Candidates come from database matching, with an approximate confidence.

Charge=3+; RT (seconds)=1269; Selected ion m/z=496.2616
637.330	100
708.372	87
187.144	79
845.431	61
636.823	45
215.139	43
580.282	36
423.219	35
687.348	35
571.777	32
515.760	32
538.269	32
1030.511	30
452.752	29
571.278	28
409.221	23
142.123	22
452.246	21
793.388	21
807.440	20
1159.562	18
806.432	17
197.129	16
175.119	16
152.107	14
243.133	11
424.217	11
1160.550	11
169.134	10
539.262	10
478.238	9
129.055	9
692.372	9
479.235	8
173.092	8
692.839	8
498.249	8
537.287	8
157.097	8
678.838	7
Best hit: LTLEGQHAVEYAR, 0.99
Modifications: none | Precursor error: +3.6 ppm | Cleavages seen: 10 of 12 | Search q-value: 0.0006 | Residues the ladder does not order: G5-Q6, Y11-A12
Peaks accounted for:
ion	m/z
y1	175.119
a2	187.144
b2-H2O	197.129
b2	215.139
int(LE)	243.133
y3	409.221
y7²⁺	423.219
y9²⁺	515.760
y4	538.269
y10-H2O²⁺	571.278
y10-H2O²⁺ 13C	571.777
y10²⁺	580.282
y11²⁺	636.823
y5	637.330
y12-NH3²⁺	678.838
y12²⁺	687.348
y6	708.372
y7	845.431
y9	1030.511
y10	1159.562

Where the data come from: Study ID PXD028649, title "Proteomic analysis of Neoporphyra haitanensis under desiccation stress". Origin (species): Pyropia haitanensis. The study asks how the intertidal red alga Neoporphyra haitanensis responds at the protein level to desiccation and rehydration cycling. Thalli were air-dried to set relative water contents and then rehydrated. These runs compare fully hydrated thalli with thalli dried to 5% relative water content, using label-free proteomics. Sample details: material: thalli; treatment: hydrated (control). Enzymatic digestion was performed using trypsin. The instrument was Orbitrap Fusion Lumos, and the fragmentation method was HCD.